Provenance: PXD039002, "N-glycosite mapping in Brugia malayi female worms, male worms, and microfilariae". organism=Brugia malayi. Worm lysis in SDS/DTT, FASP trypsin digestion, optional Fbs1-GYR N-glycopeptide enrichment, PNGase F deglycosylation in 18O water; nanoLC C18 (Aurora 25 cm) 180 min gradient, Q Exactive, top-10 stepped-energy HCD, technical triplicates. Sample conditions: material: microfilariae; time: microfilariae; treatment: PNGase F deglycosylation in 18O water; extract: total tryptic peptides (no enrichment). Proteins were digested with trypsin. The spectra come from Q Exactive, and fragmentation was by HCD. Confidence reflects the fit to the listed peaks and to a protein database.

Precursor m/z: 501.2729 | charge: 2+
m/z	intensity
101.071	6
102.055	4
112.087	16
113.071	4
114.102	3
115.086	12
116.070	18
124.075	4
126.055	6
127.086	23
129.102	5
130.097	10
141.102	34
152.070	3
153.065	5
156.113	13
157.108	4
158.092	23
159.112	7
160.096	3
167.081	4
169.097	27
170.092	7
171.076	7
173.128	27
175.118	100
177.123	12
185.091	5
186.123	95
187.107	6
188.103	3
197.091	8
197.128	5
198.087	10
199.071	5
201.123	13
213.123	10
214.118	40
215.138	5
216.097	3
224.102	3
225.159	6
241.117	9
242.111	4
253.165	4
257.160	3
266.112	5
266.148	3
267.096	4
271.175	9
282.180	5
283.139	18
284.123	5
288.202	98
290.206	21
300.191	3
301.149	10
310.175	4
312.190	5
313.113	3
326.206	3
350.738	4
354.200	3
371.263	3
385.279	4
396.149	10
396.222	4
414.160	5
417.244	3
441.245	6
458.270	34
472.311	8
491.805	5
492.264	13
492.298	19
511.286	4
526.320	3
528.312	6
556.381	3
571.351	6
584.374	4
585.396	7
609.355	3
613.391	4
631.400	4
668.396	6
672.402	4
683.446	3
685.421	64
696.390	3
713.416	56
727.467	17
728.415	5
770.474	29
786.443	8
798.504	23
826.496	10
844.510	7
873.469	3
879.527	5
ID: QSNTLPSVR
Confidence: 0.99
Other contenders: n/a
Modified residues: none; Formula: C41H72N14O15; Precursor mass error: +1.1 ppm; Intensity explained: 21%; Backbone bonds with an ion: 6 of 8; Protein match: Cytosol aminopeptidase domain-containing protein (Bma-lap-2, A0A4E9FSX9); Residues: 432-440; Order not shown by the fragments: P6-V8
Explained peaks:
101.071: a(1)
112.087: immonium R-NH3
157.108: y(1)-H2O
158.092: y(1)-NH3
175.118: y(1)
188.103: a(2)
198.087: b(2)-H2O
199.071: b(2)-NH3
216.097: b(2)
257.160: y(2)-NH3
313.113: b(3)-NH3
414.160: b(4)-NH3
441.245: y(4)-NH3
458.270: y(4)
492.264: p-H2O^2+
571.351: y(5)
672.402: y(6)
786.443: y(7)
873.469: y(8)